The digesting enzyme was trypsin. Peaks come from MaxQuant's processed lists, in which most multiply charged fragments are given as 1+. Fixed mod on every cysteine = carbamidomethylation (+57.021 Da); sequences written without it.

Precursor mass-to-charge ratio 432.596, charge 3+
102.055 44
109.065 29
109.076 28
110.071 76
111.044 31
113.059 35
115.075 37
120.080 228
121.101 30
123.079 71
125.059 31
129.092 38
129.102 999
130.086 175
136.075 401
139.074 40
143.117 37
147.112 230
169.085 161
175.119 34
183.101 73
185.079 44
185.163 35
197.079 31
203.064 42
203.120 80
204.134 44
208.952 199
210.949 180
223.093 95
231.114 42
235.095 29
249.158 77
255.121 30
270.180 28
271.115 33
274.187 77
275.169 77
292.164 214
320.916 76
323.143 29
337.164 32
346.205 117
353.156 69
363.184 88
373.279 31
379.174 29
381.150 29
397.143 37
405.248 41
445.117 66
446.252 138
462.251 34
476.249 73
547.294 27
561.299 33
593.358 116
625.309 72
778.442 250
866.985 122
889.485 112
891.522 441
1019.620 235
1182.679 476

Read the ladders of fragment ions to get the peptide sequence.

The 3+ precursor ion, m/z 432.596, has neutral mass 1294.766 Da.

The y ladder begins at 19.018 (water plus a proton) and is read from the C-terminus:
y1 147.112: +128.094 = K
y3 373.279: +226.167 = tentatively L/I + L/I
y5 593.358: +220.079 = maybe G + Y; order not shown
y7 778.442: +185.084 = maybe A + N, or G + Q; order not shown
y8 891.522: +113.080 = L/I
y9 1019.620: +128.098 = K
y10 1182.679: +163.059 = Y
From: last y ion; to: whole peptide (MH+); difference: 113.09 = L/I

Partial sequence: LYKL[185.084][220.079][226.167]K. Leu and Ile weigh the same, so both are written L.

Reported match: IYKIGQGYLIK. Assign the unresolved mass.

Gap 185.084 -> GQ (185.080)
Gap 220.079 -> GY (220.085)
Gap 226.167 -> LI (226.168)
Calculated mass 1294.765 Da; observed 1294.766 Da.

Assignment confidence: 99%
Ion assignments: 129.102 y1-H2O+, 130.086 y1-NH3+, 136.075 imm. Y, 147.112 y1+, 249.158 a2+, 373.279 y3+, 405.248 b3+, 462.251 b8++, 593.358 y5+, 778.442 y7+, 891.522 y8+, 1019.620 y9+, 1182.679 y10+